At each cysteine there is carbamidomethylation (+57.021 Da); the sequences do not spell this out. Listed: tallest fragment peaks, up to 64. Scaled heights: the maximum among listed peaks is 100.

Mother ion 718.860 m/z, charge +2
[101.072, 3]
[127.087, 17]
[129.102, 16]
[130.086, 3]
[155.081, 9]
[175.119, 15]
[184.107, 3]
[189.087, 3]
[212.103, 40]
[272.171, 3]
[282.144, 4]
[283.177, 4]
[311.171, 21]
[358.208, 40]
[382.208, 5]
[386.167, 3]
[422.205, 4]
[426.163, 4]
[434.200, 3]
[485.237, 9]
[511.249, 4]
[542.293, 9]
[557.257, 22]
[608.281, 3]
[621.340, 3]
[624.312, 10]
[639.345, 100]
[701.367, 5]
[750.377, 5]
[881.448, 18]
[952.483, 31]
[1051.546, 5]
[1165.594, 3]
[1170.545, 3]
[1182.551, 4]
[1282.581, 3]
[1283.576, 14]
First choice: SSPNVANQPPSPGGK (0.99)
Theoretical neutral mass: 1435.7056 Da | Share of listed intensity explained: 79% | Cleavages seen: 7 of 14 | Source protein: Afadin (Afdn, Q9QZQ1) | Residues: 1172-1186 | Neutral mass: 1435.705 Da | Order taken from the database: S1-P3, N7-Q8, P10-S11, P12-K15
Marked peaks:
mz,ion
639.345,y7+
212.103,int. PN
358.208,y4+
952.483,y10+
311.171,y7-H2O++
881.448,y9+
127.087,int. PG-CO
129.102,y1-H2O+
624.312,int. PNVANQ
485.237,b5+
542.293,y6+
155.081,int. PG
1051.546,y11+
750.377,y8-NH3+
382.208,int. PNVA
282.144,int. PPS
130.086,y1-NH3+
184.107,int. PN-CO
386.167,b4+
621.340,y7-H2O+
1165.594,y12+
101.072,imm. Q

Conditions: Sample organism: Mus musculus. Experimental condition: material: whole brain lysate immunoprecipitate; treatment: anti-Gαo IP, GDP; dose: 100 µM nucleotide; extract: gel plug in-gel tryptic digest. Protease for the digest: trypsin. What were the spectra measured on? Q Exactive Plus.